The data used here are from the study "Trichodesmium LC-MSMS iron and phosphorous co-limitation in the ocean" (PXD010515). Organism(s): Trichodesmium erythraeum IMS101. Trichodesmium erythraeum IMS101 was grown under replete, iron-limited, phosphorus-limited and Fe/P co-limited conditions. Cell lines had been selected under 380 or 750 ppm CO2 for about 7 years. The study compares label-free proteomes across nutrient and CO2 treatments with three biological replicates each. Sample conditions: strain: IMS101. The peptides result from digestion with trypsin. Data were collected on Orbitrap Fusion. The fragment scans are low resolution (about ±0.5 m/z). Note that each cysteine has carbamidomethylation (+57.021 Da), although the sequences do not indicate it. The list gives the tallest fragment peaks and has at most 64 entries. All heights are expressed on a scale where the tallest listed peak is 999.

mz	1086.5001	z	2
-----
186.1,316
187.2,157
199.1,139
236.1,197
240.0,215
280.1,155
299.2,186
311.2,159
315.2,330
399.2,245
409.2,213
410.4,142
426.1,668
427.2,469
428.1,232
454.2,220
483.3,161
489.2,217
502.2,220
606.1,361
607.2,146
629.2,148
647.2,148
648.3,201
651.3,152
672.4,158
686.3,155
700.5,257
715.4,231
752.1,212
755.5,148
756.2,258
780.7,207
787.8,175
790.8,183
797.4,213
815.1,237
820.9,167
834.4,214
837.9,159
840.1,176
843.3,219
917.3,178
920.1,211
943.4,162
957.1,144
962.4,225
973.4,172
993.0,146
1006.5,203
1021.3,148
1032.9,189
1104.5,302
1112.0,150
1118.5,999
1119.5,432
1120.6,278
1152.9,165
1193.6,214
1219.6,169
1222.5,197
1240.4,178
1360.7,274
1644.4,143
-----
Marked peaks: 280.1 -> b3-H2O, 409.2 -> b4-NH3, 426.1 -> b4, 502.2 -> y4-NH3, 606.1 -> b6-H2O, 629.2 -> y5-H2O, 647.2 -> y5, 834.4 -> b8-H2O, 917.3 -> y8-NH3, 1021.3 -> y9, 1118.5 -> y10, 1119.5 -> y10 isotope, 1219.6 -> y11
Possible peptides:
1. [-17.0265]-QEGQPTVETTPSTSVQQEDK	strong
Modifications: cyclisation to pyroglutamate on the N-terminus; Matched intensity: 28%; Bonds covered: 5 of 19; Protein: Sulfite reductase [ferredoxin] (Tery_3544, Q10YP3); Protein positions: 697-716; Measured neutral mass: 2170.986 Da